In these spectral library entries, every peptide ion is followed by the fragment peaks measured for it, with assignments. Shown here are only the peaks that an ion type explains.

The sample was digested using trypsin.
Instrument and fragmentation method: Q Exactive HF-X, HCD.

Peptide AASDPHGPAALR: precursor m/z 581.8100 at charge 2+
409.740  100 (y8^2)
584.359  60 (y6)
175.121  50 (y1)
818.473  42 (y8)
361.213  30 (y7^2)
143.083  21 (b2)
527.335  19 (y5)
510.770  17 (y10^2)
721.421  16 (y7)
115.088  16 (a2)
572.808  13 (prec-H2O^2)
110.073  11 (imm H)
345.145  10 (b4)
230.116  7 (b3)
327.133  5 (b4-H2O)
Probability correct: 99%